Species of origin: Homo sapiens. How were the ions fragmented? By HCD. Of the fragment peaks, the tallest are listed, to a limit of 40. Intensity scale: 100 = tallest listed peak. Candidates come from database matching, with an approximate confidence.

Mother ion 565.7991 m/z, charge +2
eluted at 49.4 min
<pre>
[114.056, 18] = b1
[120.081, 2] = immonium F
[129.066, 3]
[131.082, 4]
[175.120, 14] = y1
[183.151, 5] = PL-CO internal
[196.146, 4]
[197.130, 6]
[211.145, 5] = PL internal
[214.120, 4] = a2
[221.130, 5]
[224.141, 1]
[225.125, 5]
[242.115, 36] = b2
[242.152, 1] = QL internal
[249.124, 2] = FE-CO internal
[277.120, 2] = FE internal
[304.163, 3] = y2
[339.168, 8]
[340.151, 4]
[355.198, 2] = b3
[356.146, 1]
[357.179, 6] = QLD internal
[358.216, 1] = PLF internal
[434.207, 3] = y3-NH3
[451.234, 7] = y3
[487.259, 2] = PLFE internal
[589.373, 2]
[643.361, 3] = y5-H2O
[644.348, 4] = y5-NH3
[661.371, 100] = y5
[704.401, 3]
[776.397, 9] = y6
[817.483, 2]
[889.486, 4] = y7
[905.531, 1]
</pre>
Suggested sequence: [Acetyl]-AQLDPLFER
Conf.: 0.99
PTMs: acetylation on the N-terminus
Precursor mass error: +6.1 ppm
Matched intensity: 83%
Cleavages seen: 7 of 8
Source protein: Coiled-coil domain-containing protein 107 (CCDC107, Q8WV48)
Protein positions: 129-137
Species: Homo sapiens
Neutral mass: 1129.584 Da